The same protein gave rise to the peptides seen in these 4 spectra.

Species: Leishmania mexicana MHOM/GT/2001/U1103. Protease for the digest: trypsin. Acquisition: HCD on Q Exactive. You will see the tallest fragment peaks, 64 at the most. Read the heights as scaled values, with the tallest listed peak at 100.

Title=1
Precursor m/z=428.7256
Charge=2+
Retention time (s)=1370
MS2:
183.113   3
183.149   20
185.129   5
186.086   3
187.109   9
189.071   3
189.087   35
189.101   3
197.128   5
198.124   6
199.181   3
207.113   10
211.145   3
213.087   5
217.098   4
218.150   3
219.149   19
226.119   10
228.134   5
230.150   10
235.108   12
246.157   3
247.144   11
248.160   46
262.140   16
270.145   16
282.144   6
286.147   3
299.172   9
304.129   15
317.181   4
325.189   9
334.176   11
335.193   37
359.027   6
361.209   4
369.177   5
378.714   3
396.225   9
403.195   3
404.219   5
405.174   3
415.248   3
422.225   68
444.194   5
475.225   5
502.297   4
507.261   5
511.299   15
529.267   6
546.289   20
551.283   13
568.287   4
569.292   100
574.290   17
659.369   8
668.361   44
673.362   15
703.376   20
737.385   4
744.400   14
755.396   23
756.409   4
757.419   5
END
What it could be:
- TSVFSSTK (confident)
Labelled peaks: 248.160 = y2+; 335.193 = y3+; 422.225 = y4+; 569.292 = y5+; 668.361 = y6+; 755.396 = y7+; 189.087 = b2+; 230.150 = y2-H2O+; 317.181 = y3-H2O+; 551.283 = y5-H2O+; 737.385 = y7-H2O+; 270.145 = b3-H2O+; 187.109 = internal SV; 207.113 = internal FS-CO; 217.098 = internal FS-H2O; 219.149 = internal VF-CO; 235.108 = internal FS; 247.144 = internal VF; 334.176 = internal SVF

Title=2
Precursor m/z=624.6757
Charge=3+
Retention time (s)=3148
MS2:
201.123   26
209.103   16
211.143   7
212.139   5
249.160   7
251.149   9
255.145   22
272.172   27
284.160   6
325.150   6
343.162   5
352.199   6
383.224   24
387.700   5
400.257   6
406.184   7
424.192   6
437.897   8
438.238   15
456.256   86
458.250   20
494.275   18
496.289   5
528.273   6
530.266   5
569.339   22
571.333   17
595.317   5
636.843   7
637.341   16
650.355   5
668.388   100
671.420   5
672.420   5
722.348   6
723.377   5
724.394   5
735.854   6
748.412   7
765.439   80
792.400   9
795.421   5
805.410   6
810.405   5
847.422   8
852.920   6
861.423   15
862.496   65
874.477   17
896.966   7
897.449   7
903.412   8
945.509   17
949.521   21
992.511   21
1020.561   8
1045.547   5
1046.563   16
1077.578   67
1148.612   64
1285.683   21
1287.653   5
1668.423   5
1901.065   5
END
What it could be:
- LSTATLHAGASPPPLWPR (confident)
Labelled peaks: 272.172 = y2+; 458.250 = y3+; 571.333 = y4+; 668.388 = y5+; 765.439 = y6+; 383.224 = y6++; 862.496 = y7+; 949.521 = y8+; 1020.561 = y9+; 1077.578 = y10+; 1148.612 = y11+; 1285.683 = y12+; 201.123 = b2+; 724.394 = b7+; 255.145 = y2-NH3+; 748.412 = y6-NH3+; 284.160 = b3-H2O+; 992.511 = b11-H2O+; 209.103 = internal HA; 211.143 = internal PL; 251.149 = internal LH; 352.199 = internal TLH; 494.275 = internal PPLW

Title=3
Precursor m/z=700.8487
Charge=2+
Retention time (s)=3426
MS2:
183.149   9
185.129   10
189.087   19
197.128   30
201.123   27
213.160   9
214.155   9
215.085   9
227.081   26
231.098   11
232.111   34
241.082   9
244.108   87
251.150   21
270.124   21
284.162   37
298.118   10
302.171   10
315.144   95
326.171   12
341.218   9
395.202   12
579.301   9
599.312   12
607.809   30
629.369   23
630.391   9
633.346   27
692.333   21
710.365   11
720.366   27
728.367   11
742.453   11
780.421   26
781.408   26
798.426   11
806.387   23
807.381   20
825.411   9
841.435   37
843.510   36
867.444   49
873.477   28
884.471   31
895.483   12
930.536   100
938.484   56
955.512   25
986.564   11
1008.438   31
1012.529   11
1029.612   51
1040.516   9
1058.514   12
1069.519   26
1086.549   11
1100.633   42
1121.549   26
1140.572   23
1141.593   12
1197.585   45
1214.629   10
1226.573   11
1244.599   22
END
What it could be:
- WGAMASFFATRR (confident)
Labelled peaks: 884.471 = y7+; 955.512 = y8+; 1086.549 = y9+; 579.301 = y10++; 1214.629 = y11+; 607.809 = y11++; 244.108 = b2+; 315.144 = b3+; 1226.573 = b11+; 633.346 = y5-NH3+; 780.421 = y6-NH3+; 867.444 = y7-NH3+; 938.484 = y8-NH3+; 1069.519 = y9-NH3+; 1140.572 = y10-NH3+; 1197.585 = y11-NH3+; 692.333 = parent-NH3++
Probable second peptide in the scan: TSIAVSTIINQVR, charge 2, m/z 701.41; its peaks: 189.087 = b2+; 302.171 = b3+; 629.369 = y5+; 742.453 = y6+; 843.510 = y7+; 930.536 = y8+; 1029.612 = y9+

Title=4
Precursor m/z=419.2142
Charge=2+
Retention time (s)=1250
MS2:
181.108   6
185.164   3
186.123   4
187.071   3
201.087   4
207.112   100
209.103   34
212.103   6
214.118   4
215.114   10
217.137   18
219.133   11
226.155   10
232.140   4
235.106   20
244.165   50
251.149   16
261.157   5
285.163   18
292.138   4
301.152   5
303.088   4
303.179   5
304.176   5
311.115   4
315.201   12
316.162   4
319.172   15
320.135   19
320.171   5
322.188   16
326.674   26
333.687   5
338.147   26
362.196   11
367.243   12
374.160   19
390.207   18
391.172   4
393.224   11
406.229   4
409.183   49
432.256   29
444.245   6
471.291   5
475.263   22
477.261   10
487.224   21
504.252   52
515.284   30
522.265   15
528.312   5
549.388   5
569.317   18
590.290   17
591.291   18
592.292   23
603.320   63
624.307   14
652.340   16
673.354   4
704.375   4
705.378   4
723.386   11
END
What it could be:
- SFVNSAGR (confident)
Labelled peaks: 232.140 = y2+; 303.179 = y3+; 390.207 = y4+; 504.252 = y5+; 603.320 = y6+; 235.106 = b2+; 215.114 = y2-NH3+; 487.224 = y5-NH3+; 316.162 = b3-H2O+; 207.112 = a2+; 301.152 = internal VNS

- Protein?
  DUF4139 domain-containing protein (LMXM_29_0930, E9B0M2).

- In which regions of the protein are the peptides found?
  SFVNSAGR (126-133), WGAMASFFATRR (156-167), LSTATLHAGASPPPLWPR (279-296), TSVFSSTK (468-475).

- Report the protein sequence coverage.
  Sequence coverage is 8% (46 of 578 residues).